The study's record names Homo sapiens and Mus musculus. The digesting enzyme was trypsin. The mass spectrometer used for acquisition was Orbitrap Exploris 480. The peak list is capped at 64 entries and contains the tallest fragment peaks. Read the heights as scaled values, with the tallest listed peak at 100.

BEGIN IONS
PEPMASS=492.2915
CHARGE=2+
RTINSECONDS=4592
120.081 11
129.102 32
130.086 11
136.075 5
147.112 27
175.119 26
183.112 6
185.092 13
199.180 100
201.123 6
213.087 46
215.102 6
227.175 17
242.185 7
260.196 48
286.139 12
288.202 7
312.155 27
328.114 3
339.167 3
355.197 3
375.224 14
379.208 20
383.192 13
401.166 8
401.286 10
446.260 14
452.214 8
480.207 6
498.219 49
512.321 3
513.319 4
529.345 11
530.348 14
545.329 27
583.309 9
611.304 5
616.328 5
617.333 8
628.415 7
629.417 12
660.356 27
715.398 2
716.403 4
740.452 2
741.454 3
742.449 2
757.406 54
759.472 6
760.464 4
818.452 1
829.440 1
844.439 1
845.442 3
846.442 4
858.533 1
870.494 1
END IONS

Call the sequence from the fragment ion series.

From precursor m/z 492.2915 and charge 2+, the neutral mass comes to 982.568 Da.

The y-ion series, read from the C-terminus, with a start of 19.018 (water plus a proton):
y1 147.112: +128.094 = K
y2 260.196: +113.084 = L/I
y3 375.224: +115.028 = D
y4 446.260: +71.036 = A
y5 545.329: +99.069 = V
y6 660.356: +115.027 = D
y7 757.406: +97.050 = P
y8 870.494: +113.088 = L/I
Final y -> MH+: 113.08 = L/I

Answer: the peptide is IIPDVADLK, with calculated mass 982.570 Da. These steps cannot tell L from I.

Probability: 99%
Labelled peaks:
m/z 129.102: y1-H2O
m/z 130.086: y1-NH3
m/z 147.112: y1
m/z 185.092: internal-PD-CO
m/z 199.180: a2
m/z 213.087: internal-PD
m/z 215.102: internal-DV
m/z 227.175: b2
m/z 242.185: y2-H2O
m/z 260.196: y2
m/z 286.139: internal-DVA
m/z 312.155: internal-PDV
m/z 375.224: y3
m/z 379.208: y7++
m/z 383.192: internal-PDVA
m/z 401.166: internal-DVAD
m/z 446.260: y4
m/z 498.219: internal-PDVAD
m/z 545.329: y5
m/z 611.304: internal-PDVADL
m/z 660.356: y6
m/z 757.406: y7
m/z 870.494: y8